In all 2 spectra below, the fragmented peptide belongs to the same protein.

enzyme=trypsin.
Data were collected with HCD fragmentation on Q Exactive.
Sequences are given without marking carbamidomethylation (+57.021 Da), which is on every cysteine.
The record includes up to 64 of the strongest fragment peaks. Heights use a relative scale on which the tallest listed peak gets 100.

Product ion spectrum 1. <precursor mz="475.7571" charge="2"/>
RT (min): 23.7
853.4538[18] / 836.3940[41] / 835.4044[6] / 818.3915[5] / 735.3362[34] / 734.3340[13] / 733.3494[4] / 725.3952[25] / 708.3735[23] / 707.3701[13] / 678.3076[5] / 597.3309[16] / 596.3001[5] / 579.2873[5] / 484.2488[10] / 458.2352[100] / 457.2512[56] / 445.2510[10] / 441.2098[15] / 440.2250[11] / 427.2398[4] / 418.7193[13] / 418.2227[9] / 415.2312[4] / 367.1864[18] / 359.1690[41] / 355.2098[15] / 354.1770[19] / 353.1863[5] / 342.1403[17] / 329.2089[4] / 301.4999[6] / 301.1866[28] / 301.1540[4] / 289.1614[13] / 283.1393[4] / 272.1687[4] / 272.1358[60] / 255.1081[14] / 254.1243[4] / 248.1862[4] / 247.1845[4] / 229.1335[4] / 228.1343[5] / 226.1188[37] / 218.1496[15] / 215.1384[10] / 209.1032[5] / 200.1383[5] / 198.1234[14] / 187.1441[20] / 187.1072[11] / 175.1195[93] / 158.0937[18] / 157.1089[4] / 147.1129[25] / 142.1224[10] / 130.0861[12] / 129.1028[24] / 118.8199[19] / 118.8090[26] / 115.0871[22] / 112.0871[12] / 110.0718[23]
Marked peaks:
| m/z | ion |
|---|---|
| 110.0718 | immonium H |
| 129.1028 | y1-H2O |
| 130.0861 | y1-NH3 |
| 147.1129 | y1 |
| 198.1234 | a2 |
| 200.1383 | y2-H2O |
| 218.1496 | y2 |
| 226.1188 | b2 |
| 354.1770 | b3 |
| 355.2098 | y3 |
| 367.1864 | b6^2+ |
| 418.2227 | y7-H2O^2+ |
| 418.7193 | y7-NH3^2+ |
| 484.2488 | y4 |
| 596.3001 | b5 |
| 597.3309 | y5 |
| 708.3735 | y6-NH3 |
| 725.3952 | y6 |
| 853.4538 | y7 |
Assignment: PQQIEHAK (very high)

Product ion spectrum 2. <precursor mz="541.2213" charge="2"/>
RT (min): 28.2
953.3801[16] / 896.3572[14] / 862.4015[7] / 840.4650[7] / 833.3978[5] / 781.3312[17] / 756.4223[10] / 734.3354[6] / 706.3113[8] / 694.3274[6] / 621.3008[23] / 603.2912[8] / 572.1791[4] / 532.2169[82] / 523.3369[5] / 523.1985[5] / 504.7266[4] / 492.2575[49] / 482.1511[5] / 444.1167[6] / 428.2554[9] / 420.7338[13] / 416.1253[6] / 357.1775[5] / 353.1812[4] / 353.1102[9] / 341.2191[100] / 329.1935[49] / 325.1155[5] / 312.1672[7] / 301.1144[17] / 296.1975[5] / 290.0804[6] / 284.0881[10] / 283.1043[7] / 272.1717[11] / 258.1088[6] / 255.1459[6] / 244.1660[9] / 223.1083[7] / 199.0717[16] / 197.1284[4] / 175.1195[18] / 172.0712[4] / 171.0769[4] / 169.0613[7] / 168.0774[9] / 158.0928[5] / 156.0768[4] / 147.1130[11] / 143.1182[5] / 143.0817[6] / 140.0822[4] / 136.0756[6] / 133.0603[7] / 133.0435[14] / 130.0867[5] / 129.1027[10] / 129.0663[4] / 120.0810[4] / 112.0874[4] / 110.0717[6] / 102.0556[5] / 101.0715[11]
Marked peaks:
| m/z | ion |
|---|---|
| 101.0715 | a1 |
| 102.0556 | immonium E |
| 112.0874 | immonium R-NH3 |
| 133.0435 | immonium C(cam) |
| 136.0756 | immonium Y |
| 158.0928 | a2 |
| 168.0774 | b2-H2O |
| 169.0613 | b2-NH3 |
| 175.1195 | y1 |
| 255.1459 | y2-NH3 |
| 272.1717 | y2 |
| 283.1043 | b3-H2O |
| 284.0881 | b3-NH3 |
| 290.0804 | internal CE |
| 301.1144 | b3 |
| 312.1672 | y3-NH3 |
| 329.1935 | y3 |
| 444.1167 | b4-NH3 |
| 492.2575 | y4 |
| 532.2169 | precursor-H2O^2+ |
| 572.1791 | b5-H2O |
| 603.2912 | y5-H2O |
| 621.3008 | y5 |
| 781.3312 | y6 |
| 896.3572 | y7 |
| 953.3801 | y8 |
Assignment: QGDCEYGPR (very high)

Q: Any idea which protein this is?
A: Far upstream element-binding protein 2 (KHSRP, Q8UVD9, Gallus gallus).

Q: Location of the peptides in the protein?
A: QGDCEYGPR (142-150), PQQIEHAK (543-550).

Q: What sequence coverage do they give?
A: Covered residues: 17/769 (2%).